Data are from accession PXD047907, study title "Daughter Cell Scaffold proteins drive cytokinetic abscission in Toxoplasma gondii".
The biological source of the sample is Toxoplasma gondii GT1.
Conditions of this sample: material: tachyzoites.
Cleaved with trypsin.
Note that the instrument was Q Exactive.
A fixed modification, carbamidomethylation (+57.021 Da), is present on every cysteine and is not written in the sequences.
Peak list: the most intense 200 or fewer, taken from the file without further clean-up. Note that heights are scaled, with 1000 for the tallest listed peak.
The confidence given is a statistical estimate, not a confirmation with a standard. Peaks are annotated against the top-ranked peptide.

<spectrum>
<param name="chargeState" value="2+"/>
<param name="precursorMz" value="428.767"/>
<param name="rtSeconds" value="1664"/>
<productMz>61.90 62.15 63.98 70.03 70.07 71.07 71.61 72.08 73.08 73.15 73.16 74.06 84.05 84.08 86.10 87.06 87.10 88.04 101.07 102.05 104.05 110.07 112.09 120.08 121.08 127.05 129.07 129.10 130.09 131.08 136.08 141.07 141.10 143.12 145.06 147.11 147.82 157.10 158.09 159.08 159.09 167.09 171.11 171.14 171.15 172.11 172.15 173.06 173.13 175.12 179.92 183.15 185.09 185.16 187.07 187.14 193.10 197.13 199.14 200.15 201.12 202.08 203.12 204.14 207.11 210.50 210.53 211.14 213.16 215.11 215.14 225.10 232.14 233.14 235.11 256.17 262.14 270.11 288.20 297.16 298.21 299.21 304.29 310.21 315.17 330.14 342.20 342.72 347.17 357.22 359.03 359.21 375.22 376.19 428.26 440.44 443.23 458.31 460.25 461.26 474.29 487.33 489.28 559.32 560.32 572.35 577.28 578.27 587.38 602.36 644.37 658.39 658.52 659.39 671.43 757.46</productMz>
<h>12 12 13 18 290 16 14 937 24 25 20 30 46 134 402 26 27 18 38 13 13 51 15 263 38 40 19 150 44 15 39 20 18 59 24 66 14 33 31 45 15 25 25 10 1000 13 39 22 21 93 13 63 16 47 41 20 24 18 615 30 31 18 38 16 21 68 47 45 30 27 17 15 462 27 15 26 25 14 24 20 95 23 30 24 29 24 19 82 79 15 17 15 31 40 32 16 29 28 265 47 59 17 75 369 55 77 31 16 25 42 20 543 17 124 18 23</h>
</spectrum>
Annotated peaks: 72.08: imm(V) | 73.08: imm(V) iso1 | 86.10: imm(L/I) | 87.10: imm(L/I) iso1 | 112.09: imm(R-17) | 145.06: N(+0.98)G-28 internal | 158.09: y1-17 | 171.15: a2 | 172.15: a2 iso1 | 173.06: N(+0.98)G internal | 175.12: y1 | 185.16: VL-28 internal | 199.14: b2 | 200.15: b2 iso1 | 213.16: VL internal | 215.11: y2-17 | 232.14: y2 | 233.14: y2 iso1 | 298.21: b3 | 299.21: b3 iso1 | 330.14: y3-17 | 347.17: y3 | 443.23: y4-17 | 460.25: y4 | 461.26: y4 iso1 | 559.32: y5 | 560.32: y5 iso1 | 658.39: y6 | 659.39: y6 iso1 | 757.46: y7
Best match: VVVVLN(+0.98)GR
Estimated probability: 99%
Modified residues: deamidation on N6
Formula: C38H69N11O11
Share of listed intensity explained: 64%
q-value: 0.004
Source protein: Ribosomal protein RPL27 (TGGT1_262690, S7UYE2)
Location: 6-13
Species: Toxoplasma gondii
Measured neutral mass: 855.519 Da